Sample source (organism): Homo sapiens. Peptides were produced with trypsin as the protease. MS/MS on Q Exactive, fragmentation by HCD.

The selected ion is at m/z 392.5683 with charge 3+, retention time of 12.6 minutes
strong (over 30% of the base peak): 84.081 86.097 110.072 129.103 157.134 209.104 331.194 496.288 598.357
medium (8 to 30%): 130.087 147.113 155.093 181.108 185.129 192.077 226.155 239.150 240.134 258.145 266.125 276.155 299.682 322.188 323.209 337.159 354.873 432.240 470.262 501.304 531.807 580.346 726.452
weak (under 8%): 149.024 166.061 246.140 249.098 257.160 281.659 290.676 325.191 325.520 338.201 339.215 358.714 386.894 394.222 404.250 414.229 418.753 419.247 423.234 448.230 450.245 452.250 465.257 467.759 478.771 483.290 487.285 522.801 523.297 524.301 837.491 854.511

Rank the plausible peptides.
LAHQKPPKEK
Chance of being right: 99%

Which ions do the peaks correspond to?
| m/z | ion |
|---|---|
| 147.113 | y1 |
| 276.155 | y2 |
| 404.250 | y3 |
| 501.304 | y4 |
| 598.357 | y5 |
| 299.682 | y5^2 |
| 726.452 | y6 |
| 854.511 | y7 |
| 496.288 | y8^2 |
| 331.194 | y8^3 |
| 531.807 | y9^2 |
| 354.873 | y9^3 |
| 185.129 | b2 |
| 322.188 | b3 |
| 450.245 | b4 |
| 338.201 | b6^2 |
| 129.103 | y1-H2O |
| 130.087 | y1-NH3 |
| 258.145 | y2-H2O |
| 483.290 | y4-H2O |
| 580.346 | y5-H2O |
| 290.676 | y5-H2O^2 |
| 837.491 | y7-NH3 |
| 418.753 | y7-H2O^2 |
| 419.247 | y7-NH3^2 |
| 487.285 | y8-H2O^2 |
| 522.801 | y9-H2O^2 |
| 523.297 | y9-NH3^2 |
| 432.240 | b4-H2O |
| 157.134 | a2 |
| 386.894 | precursor-NH3^3 |
| 181.108 | internal AH-CO |
| 209.104 | internal AH |
| 226.155 | internal KP |
| 257.160 | internal QK |
| 266.125 | internal HQ |
| 323.209 | internal KPP |
| 394.222 | internal HQK |
| 452.250 | internal PPKE |
| 465.257 | internal AHQK |
| 84.081 | immonium K-NH3 |
| 86.097 | immonium L/I |
| 110.072 | immonium H |